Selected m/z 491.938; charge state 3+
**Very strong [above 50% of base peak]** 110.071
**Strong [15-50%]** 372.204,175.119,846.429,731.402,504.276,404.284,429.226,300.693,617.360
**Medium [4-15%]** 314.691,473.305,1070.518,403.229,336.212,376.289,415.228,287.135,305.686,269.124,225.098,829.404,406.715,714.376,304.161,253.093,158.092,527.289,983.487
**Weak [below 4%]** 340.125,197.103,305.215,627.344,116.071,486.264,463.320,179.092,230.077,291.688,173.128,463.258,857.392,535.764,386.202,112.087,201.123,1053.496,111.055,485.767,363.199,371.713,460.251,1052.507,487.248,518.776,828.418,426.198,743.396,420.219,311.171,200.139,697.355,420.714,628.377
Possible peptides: {"(+304.21)-VSHDNLTVER": "almost certain"}
PTMs: a TMTpro tag on the N-terminus
Molecular formula: C56[13C]7H105N17[15N]2O21
Calculated monoisotopic mass: 1472.7908 Da
Share of listed intensity explained: 85%
Protein: E3 ubiquitin-protein ligase Midline-1 (MID1, O15344)
Precursor neutral mass: 1472.792 Da
Interpreted peaks: immonium H (110.071); b4++ (372.204); y1 (175.119); y7 (846.429); y6 (731.402); y4 (504.276); b1 (404.284); b5++ (429.226); y5 (617.360); b3++ (314.691); b2-H2O (473.305); y9 (1070.518); y3 (403.229); a1 (376.289); y2-NH3 (287.135); b3-H2O++ (305.686); int(SH) (225.098); y7-NH3 (829.404); y6-NH3 (714.376); y2 (304.161); int(HD) (253.093); y1-NH3 (158.092); b7-H2O++ (527.289); y8 (983.487); int(SHD) (340.125); int(SH-CO) (197.103); whole tag (305.215); precursor-NH3+++ (486.264); a2 (463.320); int(DN) (230.077); int(TV-CO) (173.128); y9++ (535.764); y3-NH3 (386.202); immonium R-NH3 (112.087); int(TV) (201.123); y9-NH3 (1053.496); b6++ (485.767); b4-H2O++ (363.199); y9-H2O (1052.507); y4-NH3 (487.248); y7-H2O (828.418); b4 (743.396); b5-H2O++ (420.219); b5-NH3++ (420.714); b3 (628.377)

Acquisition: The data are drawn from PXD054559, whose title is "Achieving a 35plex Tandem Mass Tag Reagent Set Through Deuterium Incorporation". Sample origin: Homo sapiens. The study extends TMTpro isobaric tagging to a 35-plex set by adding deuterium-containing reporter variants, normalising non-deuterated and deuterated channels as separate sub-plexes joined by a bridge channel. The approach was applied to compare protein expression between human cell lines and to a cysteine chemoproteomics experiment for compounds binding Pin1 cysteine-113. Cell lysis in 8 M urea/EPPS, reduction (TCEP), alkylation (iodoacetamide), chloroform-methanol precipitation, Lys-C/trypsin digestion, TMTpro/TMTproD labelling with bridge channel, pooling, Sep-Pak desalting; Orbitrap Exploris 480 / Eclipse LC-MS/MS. The proteins were cleaved with trypsin. MS2 fragmentation method: HCD.